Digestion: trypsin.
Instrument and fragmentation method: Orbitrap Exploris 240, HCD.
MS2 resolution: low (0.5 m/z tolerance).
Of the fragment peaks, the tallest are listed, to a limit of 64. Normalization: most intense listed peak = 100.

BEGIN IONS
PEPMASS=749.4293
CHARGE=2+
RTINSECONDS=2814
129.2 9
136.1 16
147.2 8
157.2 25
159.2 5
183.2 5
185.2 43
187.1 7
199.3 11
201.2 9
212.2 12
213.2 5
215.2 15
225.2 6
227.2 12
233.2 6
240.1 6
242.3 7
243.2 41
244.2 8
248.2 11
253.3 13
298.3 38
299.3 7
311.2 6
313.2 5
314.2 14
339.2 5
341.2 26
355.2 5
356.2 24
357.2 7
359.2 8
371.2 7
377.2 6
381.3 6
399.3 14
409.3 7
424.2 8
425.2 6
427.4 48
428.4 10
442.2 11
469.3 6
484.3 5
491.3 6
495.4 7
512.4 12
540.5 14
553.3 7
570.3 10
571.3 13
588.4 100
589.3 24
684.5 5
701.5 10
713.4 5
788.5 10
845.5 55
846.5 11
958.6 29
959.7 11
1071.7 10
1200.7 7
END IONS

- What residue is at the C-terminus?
  Lysine, K.

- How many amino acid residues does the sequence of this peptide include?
  The peptide has 14 residues.

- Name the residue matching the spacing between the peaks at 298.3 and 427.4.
  They sit 129.1 apart, and that matches glutamate (E) (residue mass 129.0).

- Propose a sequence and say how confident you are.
  1. ALIEILGSLPNETK (secure, 99%)

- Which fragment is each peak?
  588.4 = y5, 845.5 = y8, 427.4 = b4, 185.2 = b2, 298.3 = b3, 958.6 = y9, 157.2 = a2, 589.3 = y5 isotope, 540.5 = b5, 399.3 = a4, 571.3 = y5-17, 512.4 = a5, 248.2 = y2, 846.5 = y8 isotope, 959.7 = y9 isotope, 570.3 = y5-18, 701.5 = y6, 428.4 = b4 isotope, 788.5 = y7, 1071.7 = y10, 129.2 = y1-18, 147.2 = y1, 359.2 = y3-18, 1200.7 = y11, 409.3 = b4-18, 491.3 = y4, 377.2 = y3, 684.5 = y6-17

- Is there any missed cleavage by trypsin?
  No, none.

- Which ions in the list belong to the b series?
  b2, b3, b4 and b5.

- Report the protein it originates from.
  hydroxyacylglutathione hydrolase (LOC552568, A0A7M7IIU4), residues 460 to 473.